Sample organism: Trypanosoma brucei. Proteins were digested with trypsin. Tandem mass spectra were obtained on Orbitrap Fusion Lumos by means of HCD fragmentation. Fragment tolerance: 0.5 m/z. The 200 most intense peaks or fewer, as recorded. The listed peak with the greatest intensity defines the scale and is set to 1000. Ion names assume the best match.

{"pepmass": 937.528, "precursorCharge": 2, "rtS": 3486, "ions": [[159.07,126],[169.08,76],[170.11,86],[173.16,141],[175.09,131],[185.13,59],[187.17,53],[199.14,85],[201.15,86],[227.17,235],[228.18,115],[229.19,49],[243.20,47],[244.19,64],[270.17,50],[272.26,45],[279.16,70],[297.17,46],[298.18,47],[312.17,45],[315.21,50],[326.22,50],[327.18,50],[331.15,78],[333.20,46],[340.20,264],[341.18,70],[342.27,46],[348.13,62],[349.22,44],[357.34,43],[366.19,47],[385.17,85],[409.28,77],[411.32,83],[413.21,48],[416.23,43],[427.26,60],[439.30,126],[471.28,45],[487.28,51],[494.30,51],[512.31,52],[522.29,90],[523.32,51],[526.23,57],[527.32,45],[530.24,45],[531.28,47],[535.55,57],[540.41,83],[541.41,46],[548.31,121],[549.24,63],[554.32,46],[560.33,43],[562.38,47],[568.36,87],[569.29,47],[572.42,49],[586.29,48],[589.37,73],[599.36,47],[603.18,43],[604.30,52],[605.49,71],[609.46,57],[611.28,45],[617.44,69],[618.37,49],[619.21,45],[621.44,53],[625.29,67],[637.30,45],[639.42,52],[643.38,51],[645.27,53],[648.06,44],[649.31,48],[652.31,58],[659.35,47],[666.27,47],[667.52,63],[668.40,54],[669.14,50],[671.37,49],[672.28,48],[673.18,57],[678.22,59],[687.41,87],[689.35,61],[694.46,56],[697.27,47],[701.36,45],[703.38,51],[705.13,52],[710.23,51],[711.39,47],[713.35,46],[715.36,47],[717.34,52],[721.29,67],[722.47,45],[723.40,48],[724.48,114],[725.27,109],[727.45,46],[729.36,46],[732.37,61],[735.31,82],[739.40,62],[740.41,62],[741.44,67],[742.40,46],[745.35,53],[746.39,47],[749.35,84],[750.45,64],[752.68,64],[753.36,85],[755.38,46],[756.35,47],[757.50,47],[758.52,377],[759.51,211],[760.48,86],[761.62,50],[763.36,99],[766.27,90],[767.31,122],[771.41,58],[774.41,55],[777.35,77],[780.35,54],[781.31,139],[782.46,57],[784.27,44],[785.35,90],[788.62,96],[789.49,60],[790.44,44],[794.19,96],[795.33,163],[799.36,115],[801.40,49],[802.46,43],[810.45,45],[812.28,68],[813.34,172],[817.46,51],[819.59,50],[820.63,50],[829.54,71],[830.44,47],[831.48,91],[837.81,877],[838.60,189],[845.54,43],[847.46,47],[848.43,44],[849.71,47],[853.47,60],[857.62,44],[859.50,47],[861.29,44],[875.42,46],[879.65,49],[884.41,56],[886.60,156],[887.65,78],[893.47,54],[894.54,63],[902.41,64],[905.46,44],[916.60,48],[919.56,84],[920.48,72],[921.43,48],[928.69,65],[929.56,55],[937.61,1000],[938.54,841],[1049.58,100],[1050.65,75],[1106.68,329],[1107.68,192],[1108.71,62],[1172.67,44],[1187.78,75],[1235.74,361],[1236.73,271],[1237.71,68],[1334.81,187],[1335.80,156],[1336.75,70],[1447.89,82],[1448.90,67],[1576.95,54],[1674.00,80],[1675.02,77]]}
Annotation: a2 = 173.16, y1 = 175.09, b2 = 201.15, a3 = 270.17, b3 = 298.18, b4-H2O = 409.28, b4 = 427.26, a5 = 512.31, b5-H2O = 522.29, b5 = 540.41, y4 = 548.31, b6-H2O = 621.44, b6 = 639.42, y12++ = 724.48, y6-NH3 = 741.44, y6 = 758.52, y6 13C = 759.51, y14++ = 837.81, y7 = 886.60, y7 13C = 887.65, y8 = 1049.58, y8 13C = 1050.65, y9 = 1106.68, y9 13C = 1107.68, y10 = 1235.74, y10 13C = 1236.73, y11 = 1334.81, y11 13C = 1335.80, y12 = 1447.89, y12 13C = 1448.90, y13 = 1576.95, y14 = 1674.00, y14 13C = 1675.02
Peptide matches:
  SLPELVEGYKPLPLYR (prob. 99%)
Chemical formula: C89H140N20O24
Calculated monoisotopic mass: 1873.0349 Da
Matched intensity: 29%
Cleavages seen: 11 of 15
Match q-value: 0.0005
Protein: Uncharacterized protein (Tb10.6k15.3040, Q38AK3)
Residues: 578-593
Residues whose order the peaks leave open: S1-L2, P11-L12, P13-Y15